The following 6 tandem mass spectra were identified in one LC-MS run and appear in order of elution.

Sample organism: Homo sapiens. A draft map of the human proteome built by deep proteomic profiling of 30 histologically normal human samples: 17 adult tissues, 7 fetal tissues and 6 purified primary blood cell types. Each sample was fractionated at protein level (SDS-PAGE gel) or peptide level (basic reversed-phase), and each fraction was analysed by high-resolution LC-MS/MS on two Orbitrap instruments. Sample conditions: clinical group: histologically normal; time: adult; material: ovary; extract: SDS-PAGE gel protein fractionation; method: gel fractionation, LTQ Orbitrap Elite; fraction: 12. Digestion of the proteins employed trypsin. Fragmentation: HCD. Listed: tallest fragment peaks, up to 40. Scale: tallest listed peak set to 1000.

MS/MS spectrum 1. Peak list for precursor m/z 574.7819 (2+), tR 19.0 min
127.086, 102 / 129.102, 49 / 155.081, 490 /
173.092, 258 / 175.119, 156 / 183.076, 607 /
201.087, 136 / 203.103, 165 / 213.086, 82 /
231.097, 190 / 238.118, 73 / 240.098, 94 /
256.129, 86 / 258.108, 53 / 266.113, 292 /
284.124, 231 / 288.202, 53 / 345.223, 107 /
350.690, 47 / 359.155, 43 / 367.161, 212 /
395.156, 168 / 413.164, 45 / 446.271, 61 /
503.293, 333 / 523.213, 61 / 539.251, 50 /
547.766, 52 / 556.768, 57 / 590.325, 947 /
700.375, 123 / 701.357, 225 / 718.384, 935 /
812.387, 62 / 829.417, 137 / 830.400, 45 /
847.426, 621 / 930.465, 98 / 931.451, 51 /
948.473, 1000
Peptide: [+42.0106]-SATEQSGTGIR
How sure: near certain
Error: +2.0 ppm; Cleavages seen: 9 of 10; Protein: Apoptosis-inducing factor 1, mitochondrial (AIFM1, O95831)
Fragment matches: 175.119 -> y1, 288.202 -> y2, 345.223 -> y3, 446.271 -> y4, 503.293 -> y5, 590.325 -> y6, 718.384 -> y7, 847.426 -> y8, 948.473 -> y9, 201.087 -> b2, 700.375 -> y7-18, 701.357 -> y7-17, 350.690 -> y7-18^2, 829.417 -> y8-18, 830.400 -> y8-17, 930.465 -> y9-18, 931.451 -> y9-17, 183.076 -> b2-18, 284.124 -> b3-18, 413.164 -> b4-18, 173.092 -> a2, 203.103 -> internal-TE-28, 213.086 -> internal-TE-18, 231.097 -> internal-TE, 240.098 -> internal-EQ-18, 258.108 -> internal-EQ, 359.155 -> internal-TEQ

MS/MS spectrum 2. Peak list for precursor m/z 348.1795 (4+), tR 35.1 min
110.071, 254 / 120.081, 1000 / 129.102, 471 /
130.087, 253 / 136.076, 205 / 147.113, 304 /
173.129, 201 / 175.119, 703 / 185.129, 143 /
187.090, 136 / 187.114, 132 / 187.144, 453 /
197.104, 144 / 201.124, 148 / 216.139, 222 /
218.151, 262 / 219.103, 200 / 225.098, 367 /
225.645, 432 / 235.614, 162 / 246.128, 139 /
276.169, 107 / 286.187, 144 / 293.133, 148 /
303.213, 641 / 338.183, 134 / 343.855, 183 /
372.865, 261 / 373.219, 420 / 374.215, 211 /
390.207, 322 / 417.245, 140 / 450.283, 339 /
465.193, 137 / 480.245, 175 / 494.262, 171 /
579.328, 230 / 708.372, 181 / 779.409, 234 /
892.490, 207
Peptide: [+43.0058]-MVSHLAEEFKR
How sure: near certain
Error: +1.3 ppm; Cleavages seen: 9 of 10; Protein: Heat shock-related 70 kDa protein 2 (HSPA2, P54652)
Fragment matches: 175.119 -> y1, 303.213 -> y2, 450.283 -> y3, 225.645 -> y3^2, 579.328 -> y4, 708.372 -> y5, 779.409 -> y6, 390.207 -> y6^2, 892.490 -> y7, 343.855 -> y8^3, 372.865 -> y9^3, 286.187 -> y2-17, 246.128 -> a2, 185.129 -> internal-LA, 197.104 -> internal-SH-28, 225.098 -> internal-SH, 276.169 -> internal-FK, 338.183 -> internal-SHL, 110.071 -> Imm-H, 120.081 -> Imm-F

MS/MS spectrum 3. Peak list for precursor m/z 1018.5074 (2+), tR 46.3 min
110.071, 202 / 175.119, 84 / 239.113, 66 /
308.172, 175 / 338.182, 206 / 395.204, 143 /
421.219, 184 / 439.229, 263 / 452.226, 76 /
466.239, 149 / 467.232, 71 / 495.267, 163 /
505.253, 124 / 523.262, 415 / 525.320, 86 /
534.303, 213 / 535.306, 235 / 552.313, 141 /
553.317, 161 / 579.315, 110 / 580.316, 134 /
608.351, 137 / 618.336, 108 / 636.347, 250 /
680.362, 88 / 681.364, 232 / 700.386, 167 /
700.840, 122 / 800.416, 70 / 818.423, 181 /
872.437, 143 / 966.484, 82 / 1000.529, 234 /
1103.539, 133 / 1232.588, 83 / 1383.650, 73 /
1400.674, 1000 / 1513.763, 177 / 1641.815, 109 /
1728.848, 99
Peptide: LGHSGALPAEHC[+57.0215]INIYQR
How sure: near certain
Error: -2.7 ppm; Cleavages seen: 10 of 17; Protein: Transketolase-like protein 1 (TKTL1, P51854)
Fragment matches: 175.119 -> y1, 466.239 -> y3, 966.484 -> y7, 1103.539 -> y8, 1232.588 -> y9, 1400.674 -> y11, 700.840 -> y11^2, 1513.763 -> y12, 1641.815 -> y14, 1728.848 -> y15, 308.172 -> b3, 395.204 -> b4, 452.226 -> b5, 523.262 -> b6, 636.347 -> b7, 1383.650 -> y11-17, 505.253 -> b6-18, 618.336 -> b7-18, 495.267 -> a6, 608.351 -> a7, 110.071 -> Imm-H

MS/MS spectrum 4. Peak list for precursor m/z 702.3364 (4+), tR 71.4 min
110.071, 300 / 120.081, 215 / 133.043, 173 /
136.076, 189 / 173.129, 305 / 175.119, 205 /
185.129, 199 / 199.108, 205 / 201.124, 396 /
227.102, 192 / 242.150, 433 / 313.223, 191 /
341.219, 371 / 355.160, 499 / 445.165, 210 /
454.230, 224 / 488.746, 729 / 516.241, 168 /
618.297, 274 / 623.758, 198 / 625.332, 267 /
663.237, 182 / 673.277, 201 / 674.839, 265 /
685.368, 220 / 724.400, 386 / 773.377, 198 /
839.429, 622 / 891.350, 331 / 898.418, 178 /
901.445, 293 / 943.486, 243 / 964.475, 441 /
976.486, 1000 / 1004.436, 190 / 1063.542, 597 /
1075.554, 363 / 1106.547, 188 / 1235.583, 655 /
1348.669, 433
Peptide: ISMFC[+57.0215]HVEPEQVIC[+57.0215]VHDVSSIYR selected as M+1
How sure: very likely
Cleavages seen: 10 of 22; Protein: CTP synthase 1 (CTPS1, P17812)
Fragment matches: 175.119 -> y1, 625.332 -> y5, 724.400 -> y6, 839.429 -> y7, 976.486 -> y8, 488.746 -> y8^2, 1075.554 -> y9, 1235.583 -> y10, 618.297 -> y10^2, 1348.669 -> y11, 674.839 -> y11^2, 901.445 -> y15^2, 201.124 -> b2, 1004.436 -> b8, 173.129 -> a2, 199.108 -> internal-EP-28, 227.102 -> internal-EP, 341.219 -> internal-QVI, 355.160 -> internal-PEQ, 445.165 -> internal-FC[+57.0215]H, 454.230 -> internal-PEQV, 110.071 -> Imm-H, 120.081 -> Imm-F, 133.043 -> Imm-C(cam), 136.076 -> Imm-Y

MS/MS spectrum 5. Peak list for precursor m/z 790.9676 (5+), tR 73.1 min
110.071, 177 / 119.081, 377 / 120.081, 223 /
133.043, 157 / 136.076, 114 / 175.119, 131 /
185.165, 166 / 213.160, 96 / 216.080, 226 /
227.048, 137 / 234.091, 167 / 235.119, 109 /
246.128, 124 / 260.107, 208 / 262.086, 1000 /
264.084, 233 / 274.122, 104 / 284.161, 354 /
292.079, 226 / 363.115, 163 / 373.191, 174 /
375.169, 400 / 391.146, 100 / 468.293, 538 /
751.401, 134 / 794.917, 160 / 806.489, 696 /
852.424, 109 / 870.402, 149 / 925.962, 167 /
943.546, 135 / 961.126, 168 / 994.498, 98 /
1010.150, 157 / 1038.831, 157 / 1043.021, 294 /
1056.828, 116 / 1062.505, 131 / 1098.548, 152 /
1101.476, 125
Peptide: TC[+57.0215]LVC[+57.0215]MASFC[+57.0215]QEHLQPHFDSPAFQDHPLQPPVR selected as M+1
How sure: very likely
Cleavages seen: 14 of 32; Protein: E3 ubiquitin/ISG15 ligase TRIM25 (TRIM25, Q14258)
Fragment matches: 175.119 -> y1, 468.293 -> y4, 806.489 -> y7, 943.546 -> y8, 751.401 -> y13^2, 794.917 -> y14^2, 852.424 -> y15^2, 925.962 -> y16^2, 994.498 -> y17^2, 1043.021 -> y18^2, 1038.831 -> y26^3, 1062.505 -> y27^3, 262.086 -> b2, 375.169 -> b3, 234.091 -> a2, 185.165 -> internal-LV-28, 213.160 -> internal-LV, 235.119 -> internal-PH, 246.128 -> internal-C[+57.0215]L-28, 260.107 -> internal-VC[+57.0215], 264.084 -> internal-C[+57.0215]M-28, 274.122 -> internal-C[+57.0215]L, 292.079 -> internal-C[+57.0215]M, 363.115 -> internal-C[+57.0215]MA, 373.191 -> internal-C[+57.0215]LV, 391.146 -> internal-VC[+57.0215]M, 110.071 -> Imm-H, 120.081 -> Imm-F, 133.043 -> Imm-C(cam)

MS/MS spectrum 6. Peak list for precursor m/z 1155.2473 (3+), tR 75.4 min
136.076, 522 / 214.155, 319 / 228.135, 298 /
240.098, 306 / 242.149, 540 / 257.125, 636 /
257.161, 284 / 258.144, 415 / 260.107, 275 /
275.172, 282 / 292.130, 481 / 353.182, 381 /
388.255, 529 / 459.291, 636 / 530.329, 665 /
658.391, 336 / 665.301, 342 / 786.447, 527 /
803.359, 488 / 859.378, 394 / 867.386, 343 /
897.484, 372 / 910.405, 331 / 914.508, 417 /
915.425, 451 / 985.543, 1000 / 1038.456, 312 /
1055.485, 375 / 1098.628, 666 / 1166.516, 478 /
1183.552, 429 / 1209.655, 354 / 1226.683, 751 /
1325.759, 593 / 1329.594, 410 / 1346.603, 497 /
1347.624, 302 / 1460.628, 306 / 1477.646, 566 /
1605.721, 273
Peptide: QLQEQHYQQYMQQLYQVQLAQQQAALQK selected as M+1
How sure: very likely
Cleavages seen: 18 of 27; Protein: Golgi resident protein GCP60 (ACBD3, Q9H3P7)
Fragment matches: 275.172 -> y2, 388.255 -> y3, 459.291 -> y4, 530.329 -> y5, 658.391 -> y6, 786.447 -> y7, 914.508 -> y8, 985.543 -> y9, 1098.628 -> y10, 1226.683 -> y11, 1325.759 -> y12, 242.149 -> b2, 1055.485 -> b8, 1183.552 -> b9, 1346.603 -> b10, 1477.646 -> b11, 1605.721 -> b12, 803.359 -> b12^2, 867.386 -> b13^2, 257.161 -> y2-18, 258.144 -> y2-17, 897.484 -> y8-17, 1209.655 -> y11-17, 353.182 -> b3-17, 910.405 -> b7-17, 1038.456 -> b8-17, 1166.516 -> b9-17, 1329.594 -> b10-17, 665.301 -> b10-17^2, 1460.628 -> b11-17, 915.425 -> b14-17^2, 214.155 -> a2, 228.135 -> internal-QV, 257.125 -> internal-QQ, 260.107 -> internal-MQ, 292.130 -> internal-YQ, 136.076 -> Imm-Y